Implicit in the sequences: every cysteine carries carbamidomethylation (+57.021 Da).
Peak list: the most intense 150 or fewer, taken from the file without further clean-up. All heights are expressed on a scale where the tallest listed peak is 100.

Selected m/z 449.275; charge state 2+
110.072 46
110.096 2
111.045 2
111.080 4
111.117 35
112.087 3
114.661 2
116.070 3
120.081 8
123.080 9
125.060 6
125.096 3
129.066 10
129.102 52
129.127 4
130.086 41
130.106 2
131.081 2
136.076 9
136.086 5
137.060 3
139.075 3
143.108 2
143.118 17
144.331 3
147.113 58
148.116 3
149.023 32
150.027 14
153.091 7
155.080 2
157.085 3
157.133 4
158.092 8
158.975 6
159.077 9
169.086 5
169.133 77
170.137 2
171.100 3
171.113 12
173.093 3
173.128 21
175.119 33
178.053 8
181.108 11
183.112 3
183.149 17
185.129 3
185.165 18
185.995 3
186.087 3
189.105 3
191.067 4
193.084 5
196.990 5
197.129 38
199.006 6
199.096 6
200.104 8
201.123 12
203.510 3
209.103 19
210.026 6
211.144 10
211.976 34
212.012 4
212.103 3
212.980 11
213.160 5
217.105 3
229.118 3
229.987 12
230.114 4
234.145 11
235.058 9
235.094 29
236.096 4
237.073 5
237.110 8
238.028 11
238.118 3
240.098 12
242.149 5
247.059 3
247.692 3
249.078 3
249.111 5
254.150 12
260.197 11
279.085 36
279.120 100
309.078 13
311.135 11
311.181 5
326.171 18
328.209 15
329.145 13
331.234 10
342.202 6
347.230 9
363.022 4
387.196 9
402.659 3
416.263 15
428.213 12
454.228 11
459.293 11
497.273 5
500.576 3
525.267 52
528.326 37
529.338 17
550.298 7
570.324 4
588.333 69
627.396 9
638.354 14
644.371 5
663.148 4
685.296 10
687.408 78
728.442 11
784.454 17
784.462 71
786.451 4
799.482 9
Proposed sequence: IPVEQAIK
Confidence: 99%
Monoisotopic mass: 896.5331 Da
Backbone bonds with an ion: 7 of 7
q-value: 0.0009
Neutral mass: 896.535 Da
Fragment assignments: 129.102 y(1)-H2O | 130.086 y(1)-NH3 | 130.106 y(1)-H2O M+1 | 147.113 y(1) | 148.116 y(1) M+1 | 183.149 a(2) | 211.144 b(2) | 260.197 y(2) | 311.135 internal EQA-H2O | 326.171 internal PVE | 329.145 internal EQA | 331.234 y(3) | 428.213 internal VEQA | 454.228 internal PVEQ | 459.293 y(4) | 525.267 internal PVEQA | 570.324 y(5)-H2O | 588.333 y(5) | 638.354 b(6) | 687.408 y(6) | 784.454 y(7)

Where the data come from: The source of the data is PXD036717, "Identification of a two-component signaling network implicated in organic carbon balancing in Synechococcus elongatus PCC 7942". Material from Synechococcus elongatus PCC 7942 = FACHB-805 was analysed. Sample conditions: strain: PCC 7942; material: cells; genotype: sucrose export strain (CscB-SPS); extract: streptavidin-enriched biotinylated proteins; comparison: ManS-APEX2 bait versus parent strain without fusion. The enzyme used for digestion was trypsin. Instrument | Q Exactive. Processing: isotope clusters collapsed and converted to charge 1; other peaks left as measured.